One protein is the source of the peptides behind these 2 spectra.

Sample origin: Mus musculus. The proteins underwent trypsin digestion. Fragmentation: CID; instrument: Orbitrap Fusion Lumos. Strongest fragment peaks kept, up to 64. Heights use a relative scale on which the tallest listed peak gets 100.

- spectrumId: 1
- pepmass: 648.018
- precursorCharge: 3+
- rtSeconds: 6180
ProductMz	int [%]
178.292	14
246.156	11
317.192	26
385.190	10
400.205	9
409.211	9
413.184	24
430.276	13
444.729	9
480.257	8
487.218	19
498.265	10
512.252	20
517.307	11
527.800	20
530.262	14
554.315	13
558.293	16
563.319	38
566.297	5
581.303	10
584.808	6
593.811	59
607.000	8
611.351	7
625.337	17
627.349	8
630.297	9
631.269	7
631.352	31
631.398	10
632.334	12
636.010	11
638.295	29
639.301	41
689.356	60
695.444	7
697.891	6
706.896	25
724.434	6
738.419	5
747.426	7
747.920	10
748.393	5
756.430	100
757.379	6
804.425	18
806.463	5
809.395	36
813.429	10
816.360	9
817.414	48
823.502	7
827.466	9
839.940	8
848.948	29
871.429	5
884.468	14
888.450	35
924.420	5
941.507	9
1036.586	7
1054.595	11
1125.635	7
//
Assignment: EMAVVLLANLAQGDSLAAR, 99%
Matched peaks: 246.156 -> y2, 317.192 -> y3, 400.205 -> y8-H2O^2+, 409.211 -> y8^2+, 413.184 -> b4-H2O, 430.276 -> y4, 444.729 -> y9^2+, 512.252 -> b5-H2O, 517.307 -> y5, 530.262 -> b5, 558.293 -> y11^2+, 584.808 -> y12-H2O^2+, 593.811 -> y12^2+, 625.337 -> b6-H2O, 632.334 -> y6, 689.356 -> y7, 697.891 -> y14-H2O^2+, 706.896 -> y14^2+, 738.419 -> b7-H2O, 747.426 -> y15-H2O^2+, 747.920 -> y15-NH3^2+, 756.430 -> b7, 817.414 -> y8, 827.466 -> b8, 871.429 -> y9-NH3, 888.450 -> y9, 941.507 -> b9, 1036.586 -> b10-H2O, 1054.595 -> b10, 1125.635 -> b11

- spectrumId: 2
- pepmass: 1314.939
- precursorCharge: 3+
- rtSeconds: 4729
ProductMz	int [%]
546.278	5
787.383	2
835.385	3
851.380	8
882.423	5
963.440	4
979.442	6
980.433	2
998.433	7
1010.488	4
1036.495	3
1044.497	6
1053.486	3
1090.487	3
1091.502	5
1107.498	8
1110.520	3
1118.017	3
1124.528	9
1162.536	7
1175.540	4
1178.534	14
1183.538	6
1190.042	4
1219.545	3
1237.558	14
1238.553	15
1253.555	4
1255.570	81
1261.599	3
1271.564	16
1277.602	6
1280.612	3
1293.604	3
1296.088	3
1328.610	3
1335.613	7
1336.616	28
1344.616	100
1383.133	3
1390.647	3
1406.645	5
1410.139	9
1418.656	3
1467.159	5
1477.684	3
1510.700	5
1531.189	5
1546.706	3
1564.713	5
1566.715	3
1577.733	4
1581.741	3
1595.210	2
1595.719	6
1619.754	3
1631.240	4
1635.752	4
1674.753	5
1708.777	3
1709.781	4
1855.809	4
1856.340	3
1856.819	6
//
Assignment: VSAPPGSSAQQNMPPQMM[Oxidation]GGPIQASAEVAQQGTM[Oxidation]WQGR, 95%
Matched peaks: 546.278 -> y4, 787.383 -> y7-CH4SO, 851.380 -> y7, 882.423 -> b10, 979.442 -> y8, 1010.488 -> b11, 1044.497 -> y20^2+, 1107.498 -> y9, 1118.017 -> y21^2+, 1124.528 -> b12, 1178.534 -> y10, 1183.538 -> y22^2+, 1237.558 -> b13-H2O, 1238.553 -> b13-NH3, 1255.570 -> b13, 1277.602 -> y11, 1293.604 -> precursor-CH4SO^3+, 1296.088 -> y24^2+, 1344.616 -> y25^2+, 1406.645 -> y12, 1410.139 -> y26^2+, 1467.159 -> y27^2+, 1477.684 -> y13, 1531.189 -> y28^2+, 1546.706 -> y14-H2O, 1564.713 -> y14, 1577.733 -> b16, 1595.210 -> y29^2+, 1595.719 -> y29^2+ iso1, 1635.752 -> y15, 1708.777 -> b17, 1709.781 -> b17 iso1, 1855.809 -> b18, 1856.819 -> b18 iso1

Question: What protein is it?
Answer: AT-rich interactive domain-containing protein 1A (Arid1a, A2BH40).